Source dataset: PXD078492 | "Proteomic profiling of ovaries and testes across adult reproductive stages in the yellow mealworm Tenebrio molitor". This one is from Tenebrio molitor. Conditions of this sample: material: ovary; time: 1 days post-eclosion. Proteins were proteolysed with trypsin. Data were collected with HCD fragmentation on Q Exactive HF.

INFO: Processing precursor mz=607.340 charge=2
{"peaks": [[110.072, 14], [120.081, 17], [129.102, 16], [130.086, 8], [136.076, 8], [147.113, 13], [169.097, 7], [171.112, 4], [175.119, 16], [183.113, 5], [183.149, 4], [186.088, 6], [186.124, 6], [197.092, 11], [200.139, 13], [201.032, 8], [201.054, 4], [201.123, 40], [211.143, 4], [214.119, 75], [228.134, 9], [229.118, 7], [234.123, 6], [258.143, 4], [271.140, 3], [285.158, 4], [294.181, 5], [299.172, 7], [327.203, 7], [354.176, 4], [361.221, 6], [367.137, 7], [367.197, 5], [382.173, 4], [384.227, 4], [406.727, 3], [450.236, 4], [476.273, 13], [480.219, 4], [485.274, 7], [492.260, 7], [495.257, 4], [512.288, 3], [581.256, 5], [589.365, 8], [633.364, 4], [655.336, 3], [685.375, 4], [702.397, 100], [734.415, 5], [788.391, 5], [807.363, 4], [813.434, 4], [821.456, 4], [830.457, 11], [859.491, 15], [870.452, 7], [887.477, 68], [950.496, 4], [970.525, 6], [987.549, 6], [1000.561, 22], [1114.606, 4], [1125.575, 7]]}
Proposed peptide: VNIGQPIMSVR (prob. 0.99)
Mods: none | Monoisotopic mass: 1212.6649 Da | Share of listed intensity explained: 60% | Backbone bonds with an ion: 8 of 10 | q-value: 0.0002 | Order taken from the database: P6-I7, S9-V10
Assigned peaks:
internal-IG 171.112
y1 175.119
internal-PI-CO 183.149
internal-GQ 186.088
a2 186.124
b2-NH3 197.092
internal-NI-CO 200.139
internal-PI 211.143
b2 214.119
internal-NI 228.134
internal-NIG 285.158
internal-IGQ 299.172
b3 327.203
y3 361.221
b4-NH3 367.197
b4 384.227
y7-H2O++ 406.727
y4 492.260
b5-NH3 495.257
b5 512.288
y6-NH3 685.375
y6 702.397
y7-NH3 813.434
y7 830.457
y8-NH3 870.452
y8 887.477
y9 1000.561
y10 1114.606